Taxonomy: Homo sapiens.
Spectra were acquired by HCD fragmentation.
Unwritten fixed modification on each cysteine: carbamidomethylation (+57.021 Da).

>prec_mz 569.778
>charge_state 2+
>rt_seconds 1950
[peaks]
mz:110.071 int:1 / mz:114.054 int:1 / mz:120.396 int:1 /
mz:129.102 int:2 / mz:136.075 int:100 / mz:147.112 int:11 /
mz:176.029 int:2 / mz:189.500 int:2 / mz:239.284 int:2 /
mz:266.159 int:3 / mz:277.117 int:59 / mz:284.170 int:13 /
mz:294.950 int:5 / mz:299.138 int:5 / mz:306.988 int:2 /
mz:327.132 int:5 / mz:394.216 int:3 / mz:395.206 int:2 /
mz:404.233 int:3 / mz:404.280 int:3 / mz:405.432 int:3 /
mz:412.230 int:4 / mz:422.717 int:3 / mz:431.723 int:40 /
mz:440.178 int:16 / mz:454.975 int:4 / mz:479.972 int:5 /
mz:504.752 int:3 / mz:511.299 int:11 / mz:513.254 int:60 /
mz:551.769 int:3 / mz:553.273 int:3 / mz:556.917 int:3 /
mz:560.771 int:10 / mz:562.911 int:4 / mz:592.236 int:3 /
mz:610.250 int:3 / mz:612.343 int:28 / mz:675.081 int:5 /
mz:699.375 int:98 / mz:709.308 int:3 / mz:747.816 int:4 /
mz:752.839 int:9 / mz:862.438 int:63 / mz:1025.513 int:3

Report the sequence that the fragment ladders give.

With m/z 569.778 and charge 2+, the precursor has a neutral mass of 1137.541 Da.

y-ion ladder, read starting at the C-terminus, from H2O plus a proton (19.018):
y1 147.112: +128.094 = K
y2 284.170: +137.058 = H
y3 412.230: +128.060 = Q
y4 511.299: +99.069 = V
y5 612.343: +101.044 = T
y6 699.375: +87.032 = S
y7 862.438: +163.063 = Y
From the final y ion to the full peptide (MH+): 276.11 = possibly E + F

b series (read from the N-terminus; start 1.007, a proton):
b1 114.054: +113.047 = A with the terminal +42.01
b2 277.117: +163.063 = Y
b3 440.178: +163.061 = Y

Spectrum assigned to (+42.01)-AYYSTVQHK (calc. 1137.545 Da).

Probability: 0.99
Matched peaks: 110.071 = immonium H; 114.054 = b1; 129.102 = y1-18; 136.075 = immonium Y; 147.112 = y1; 266.159 = y2-18; 277.117 = b2; 284.170 = y2; 299.138 = int. YY-28; 327.132 = int. YY; 394.216 = y3-18; 395.206 = y3-17; 412.230 = y3; 422.717 = y7-18(2+); 431.723 = y7(2+); 440.178 = b3; 511.299 = y4; 513.254 = y8(2+); 560.771 = parent-18(2+); 610.250 = b5-18; 612.343 = y5; 699.375 = y6; 862.438 = y7